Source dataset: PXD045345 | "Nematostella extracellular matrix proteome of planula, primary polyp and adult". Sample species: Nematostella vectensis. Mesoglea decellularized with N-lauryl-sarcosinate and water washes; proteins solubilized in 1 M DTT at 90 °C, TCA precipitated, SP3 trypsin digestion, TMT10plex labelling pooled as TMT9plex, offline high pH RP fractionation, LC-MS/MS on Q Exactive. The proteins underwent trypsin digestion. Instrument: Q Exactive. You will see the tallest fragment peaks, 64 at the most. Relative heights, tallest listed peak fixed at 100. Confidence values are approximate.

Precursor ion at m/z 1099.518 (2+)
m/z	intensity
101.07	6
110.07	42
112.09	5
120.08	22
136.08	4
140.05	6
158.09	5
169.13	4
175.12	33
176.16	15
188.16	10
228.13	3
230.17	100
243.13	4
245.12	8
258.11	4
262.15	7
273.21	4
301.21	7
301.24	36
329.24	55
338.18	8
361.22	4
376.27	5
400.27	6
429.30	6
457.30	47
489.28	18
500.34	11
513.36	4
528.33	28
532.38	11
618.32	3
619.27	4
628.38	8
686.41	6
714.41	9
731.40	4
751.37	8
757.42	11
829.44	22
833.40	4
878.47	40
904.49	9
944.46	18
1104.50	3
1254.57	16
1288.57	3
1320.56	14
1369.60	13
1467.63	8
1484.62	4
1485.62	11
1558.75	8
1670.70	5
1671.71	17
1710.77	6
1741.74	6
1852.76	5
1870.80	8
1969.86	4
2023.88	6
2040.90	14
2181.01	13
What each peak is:
ion	m/z
imm(Q)	101.07
imm(R-NH3)	112.09
imm(F)	120.08
y1-NH3+	158.09
y1+	175.12
QV internal	228.13
whole tag	230.17
LE internal	243.13
y2-NH3+	245.12
EQ internal	258.11
y2+	262.15
a1+	301.24
b1+	329.24
y3+	361.22
a2+	429.30
b2+	457.30
y4+	489.28
a3+	500.34
b3+	528.33
y5+	618.32
y10-NH3++	619.27
a4+	686.41
b4+	714.41
y6+	731.40
b5+	829.44
y7+	878.47
b6+	944.46
b7+	1104.50
y10+	1254.57
b9+	1320.56
y11+	1369.60
b10+	1467.63
y12+	1484.62
y13+	1670.70
y14+	1741.74
y15-NH3+	1852.76
Leading candidate: [TMT6plex]-VQAWDDC[Carbamidomethyl]TDFLEQVSR [high, 99%]
Modified residues: a TMT 6/10/11-plex tag on the N-terminus and carbamidomethylation on C7
Formula: C92[13C]4H145N24[15N]O32S
Calculated monoisotopic mass: 2197.0313 Da
Cleavages seen: 14 of 15
Source protein: Nucleolar GTP-binding protein 2 (NEMVEDRAFT_v1g104439, A7S4K1)
Organism: Nematostella vectensis
Neutral mass: 2197.021 Da
Order not fixed by the main ion series: T8-D9